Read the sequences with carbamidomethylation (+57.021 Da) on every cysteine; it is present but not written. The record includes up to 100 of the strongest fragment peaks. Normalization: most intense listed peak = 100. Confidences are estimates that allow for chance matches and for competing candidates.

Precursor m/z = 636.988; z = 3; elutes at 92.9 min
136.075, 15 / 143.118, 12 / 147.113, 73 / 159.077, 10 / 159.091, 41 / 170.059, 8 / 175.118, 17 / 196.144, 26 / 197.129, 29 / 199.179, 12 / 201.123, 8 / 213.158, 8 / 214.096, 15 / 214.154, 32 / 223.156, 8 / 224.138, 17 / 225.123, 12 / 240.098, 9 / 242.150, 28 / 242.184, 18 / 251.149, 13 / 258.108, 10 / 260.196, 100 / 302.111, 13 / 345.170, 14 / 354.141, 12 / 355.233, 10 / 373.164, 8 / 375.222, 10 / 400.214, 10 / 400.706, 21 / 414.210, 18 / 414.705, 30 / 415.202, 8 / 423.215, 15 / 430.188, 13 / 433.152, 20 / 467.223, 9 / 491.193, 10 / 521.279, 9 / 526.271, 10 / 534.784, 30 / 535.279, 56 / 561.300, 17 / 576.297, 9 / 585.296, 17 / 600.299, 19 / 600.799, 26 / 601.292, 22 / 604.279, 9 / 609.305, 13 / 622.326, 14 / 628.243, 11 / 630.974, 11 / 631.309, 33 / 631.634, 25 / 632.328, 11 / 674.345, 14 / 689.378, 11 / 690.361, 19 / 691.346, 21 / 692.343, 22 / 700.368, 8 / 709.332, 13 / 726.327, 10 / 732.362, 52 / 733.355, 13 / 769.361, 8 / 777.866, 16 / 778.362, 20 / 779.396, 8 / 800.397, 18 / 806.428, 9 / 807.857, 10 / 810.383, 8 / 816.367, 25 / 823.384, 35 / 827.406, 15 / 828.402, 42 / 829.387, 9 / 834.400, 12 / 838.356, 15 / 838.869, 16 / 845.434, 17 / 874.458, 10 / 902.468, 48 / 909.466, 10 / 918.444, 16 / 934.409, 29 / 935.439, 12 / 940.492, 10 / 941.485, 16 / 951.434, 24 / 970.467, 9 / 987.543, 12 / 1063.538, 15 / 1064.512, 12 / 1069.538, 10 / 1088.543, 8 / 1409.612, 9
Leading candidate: QLLHTDHIQMMWDLK
Confidence: 0.99
Mods: none
Formula: C85H133N23O23S2
Theoretical neutral mass: 1907.9386 Da
Bonds covered: 12 of 14
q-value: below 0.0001
Source protein: Phosphoglycolate phosphatase (BATR1942_20735, A0ABM5M4H1)
Organism: Bacillus atrophaeus
Marked peaks:
260.196  y2
147.113  y1
535.279  b9-17^2
828.402  b7-17
159.091  imm. W
823.384  y6
631.309  precursor-17^3
214.154  a2
534.784  b9-18^2
414.705  b7-17^2
934.409  y7-17
242.150  b2
600.799  b10-17^2
816.367  b13-18^2
951.434  y7
692.343  y5
601.292  y9^2
691.346  b6-17
433.152  int(MWD)
778.362  y12^2 iso1
690.361  b6-18
600.299  b10-18^2
242.184  y2-18
414.210  b7-18^2
845.434  b7
224.138  b2-18
561.300  y4
941.485  b8-17
777.866  y12^2
827.406  b7-18
423.215  b7^2
302.111  int(WD)
709.332  y11^2
251.149  int(LH)
609.305  b10^2
834.400  y13^2
1064.512  y8
225.123  b2-17
354.141  int(HTD)
630.974  precursor-18^3
375.222  y3
1069.538  b9-17
355.233  b3
940.492  b8-18
467.223  y7-18^2
223.156  int(LH-28)
769.361  y12-17^2

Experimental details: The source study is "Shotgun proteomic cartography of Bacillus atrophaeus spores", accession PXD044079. Sample source (organism): Bacillus atrophaeus ATCC 9372. Sample details: strain: ATCC 9372; material: spores; extract: SDS-PAGE single band, trypsin digest. Protein digestion was performed with trypsin. The spectra were recorded on Q Exactive HF.